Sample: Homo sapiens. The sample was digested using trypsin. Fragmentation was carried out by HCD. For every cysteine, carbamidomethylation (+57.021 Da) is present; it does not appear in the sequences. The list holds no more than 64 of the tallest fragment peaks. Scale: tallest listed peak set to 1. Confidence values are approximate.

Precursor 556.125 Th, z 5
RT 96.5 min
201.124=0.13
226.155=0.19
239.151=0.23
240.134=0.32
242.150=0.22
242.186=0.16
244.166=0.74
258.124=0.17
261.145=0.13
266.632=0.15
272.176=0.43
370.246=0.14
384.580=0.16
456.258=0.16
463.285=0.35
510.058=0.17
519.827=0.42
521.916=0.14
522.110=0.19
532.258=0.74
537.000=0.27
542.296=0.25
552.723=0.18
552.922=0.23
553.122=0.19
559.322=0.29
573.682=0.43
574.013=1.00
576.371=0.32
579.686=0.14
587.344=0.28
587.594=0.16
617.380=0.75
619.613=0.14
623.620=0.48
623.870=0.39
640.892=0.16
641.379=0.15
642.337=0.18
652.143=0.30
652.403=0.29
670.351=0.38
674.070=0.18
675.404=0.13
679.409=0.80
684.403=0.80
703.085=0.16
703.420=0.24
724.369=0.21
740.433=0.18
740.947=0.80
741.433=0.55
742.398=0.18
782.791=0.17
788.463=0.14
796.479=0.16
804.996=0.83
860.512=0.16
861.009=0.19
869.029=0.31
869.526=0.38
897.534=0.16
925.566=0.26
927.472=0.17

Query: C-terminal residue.
Lysine (K)

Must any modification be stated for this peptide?
No modifications to list.

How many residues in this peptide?
It contains 24 residues.

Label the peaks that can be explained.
{"244.166": "y2 +PK", "925.566": "y8", "463.285": "y8 2+", "519.827": "y9 2+ +I", "576.371": "y10 2+ +L", "384.580": "y10 3+", "640.892": "y11 2+ +E", "684.403": "y12 2+ +S", "740.947": "y13 2+ +I", "804.996": "y14 2+ +K", "537.000": "y14 3+", "869.029": "y15 2+ +Q", "579.686": "y15 3+", "617.380": "y16 3+ +I", "679.409": "y17 3+ +W", "703.085": "y18 3+ +A", "788.463": "y20 3+ +QQ", "542.296": "b5", "670.351": "b6 +Q", "927.472": "b8 +AW", "226.155": "y2-H2O", "675.404": "y12-H2O 2+", "796.479": "y14-NH3 2+", "860.512": "y15-NH3 2+", "724.369": "b7-NH3", "552.723": "precursor-NH3 5+", "201.124": "int IS", "242.150": "int IQ", "242.186": "int IK", "258.124": "int AW", "370.246": "int IKQ", "456.258": "int KQQA", "552.922": "precursor-NH3 5+ isotope", "553.122": "precursor-NH3 5+ 2nd isotope", "703.420": "y18 3+ isotope", "861.009": "y15-NH3 2+ isotope", "869.526": "y15 2+ isotope"}

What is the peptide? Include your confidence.
GDIKQQAWIQKISELIKRPNVSPK
Probability: 99%

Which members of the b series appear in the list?
b5, b6 and b8.